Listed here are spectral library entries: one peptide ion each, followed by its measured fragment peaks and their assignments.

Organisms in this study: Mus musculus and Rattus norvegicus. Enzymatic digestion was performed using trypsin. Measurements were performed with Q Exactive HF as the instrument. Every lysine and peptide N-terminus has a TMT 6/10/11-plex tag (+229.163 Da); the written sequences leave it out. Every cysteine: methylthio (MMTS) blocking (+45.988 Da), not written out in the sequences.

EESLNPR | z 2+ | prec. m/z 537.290
110.071(2469) 112.086(1486) [imm(R-NH3)]
115.086(1705) 119.081(4603)
120.080(861) 140.081(2297)
158.091(2641) [y1-NH3] 175.118(4938) [y1]
186.152(847) 188.158(1869)
195.076(2894) 199.070(727)
212.138(852) 230.112(6844)
230.169(9242) [tag ion] 255.143(6549) [y2-NH3]
272.169(2304) [y2] 299.060(3756)
331.215(1789) [a1] 359.210(3393) [b1]
365.715(2669) 369.187(1338) [y3-NH3]
376.273(2702) 460.257(1573) [a2]
488.253(5545) [b2] 504.329(2632)
516.280(804) 528.284(837) [parent-H2O 2+]
547.288(2581) [a3] 557.273(797) [b3-H2O]
575.283(4542) [b3] 586.327(2405) [y5]
633.372(940) 688.367(2344) [b4]
730.425(9999) 802.410(5977) [b5]
844.414(765) 915.447(874)
916.444(4141) 919.453(3312)
Certainty: secure, 99%

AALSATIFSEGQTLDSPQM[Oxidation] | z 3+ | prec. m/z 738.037
115.086(1916) 120.080(7812) [imm(F)]
136.075(1940) 166.052(3291) [y1]
175.118(1449) 212.101(1489)
213.085(3227) 217.080(1431) [internal SE]
226.117(4902) [internal PQ] 230.169(7734) [tag ion]
273.210(2239) [a1] 276.099(1982) [y2-H2O]
277.084(1871) [y2-NH3] 301.205(4140) [b1]
338.180(1474) 344.246(1361) [a2]
363.718(1927) 372.242(6205) [b2]
374.135(1402) [y3-NH3] 376.273(1942)
391.162(9999) [y3] 420.260(1889)
457.332(1492) [a3] 478.194(2575) [y4]
485.325(6523) [b3] 505.315(1622)
554.346(2213) [b4-H2O] 572.357(6513) [b4]
614.405(2195) 618.398(1527)
625.384(1681) [b5-H2O] 643.393(5214) [b5]
705.906(1291) 726.430(8139) [b6-H2O]
744.441(9101) [b6] 839.513(2846) [b7-H2O]
857.525(3757) [b7] 939.570(1511)
1004.594(1393) [b8] 1005.599(1499) [b8 M+1]
Certainty: secure, 99%

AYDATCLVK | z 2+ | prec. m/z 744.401
110.071(266) 115.086(288)
120.080(579) 136.075(1722) [imm(Y)]
167.054(810) 173.091(461) [internal AT]
173.148(456) 176.158(288)
183.148(476) 186.152(310)
188.159(589) 211.143(449)
212.102(404) 225.042(482)
230.169(9999) [tag ion] 270.107(379)
273.211(1831) [a1] 299.059(563)
300.060(786) 301.057(640)
301.205(2090) [b1] 346.972(431)
376.273(2301) [y1] 464.269(1211) [b2]
475.341(444) [y2] 527.375(435)
579.294(3385) [b3] 650.332(716) [b4]
838.468(528) [y5] 909.505(635) [y6]
1113.529(508) 1330.663(1343)
1333.666(663)
Certainty: secure, 99%

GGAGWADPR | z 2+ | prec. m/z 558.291
112.086(478) [imm(R-NH3)] 115.086(398)
116.070(548) 136.075(1393)
140.081(521) 158.091(871) [y1-NH3]
165.054(834) 175.118(4550) [y1]
182.080(743) 188.158(359)
195.111(249) 230.169(3174) [tag ion]
247.106(437) 254.159(438) [y2-H2O]
255.143(959) [y2-NH3] 272.170(9999) [y2]
287.190(432) [b1] 293.111(412)
316.217(333) [a2] 344.211(355) [b2]
359.210(451) 376.273(497)
387.253(439) [a3] 415.247(669) [b3]
450.226(370) 460.259(293)
472.267(564) [b4] 488.253(471)
526.840(994) 618.298(387)
630.353(482) [a5] 658.346(456) [b5]
674.315(460) 729.384(371) [b6]
772.425(453) 776.362(294)
803.359(439) 804.359(788)
844.410(6957) [b7] 933.401(650)
Certainty: secure, 99%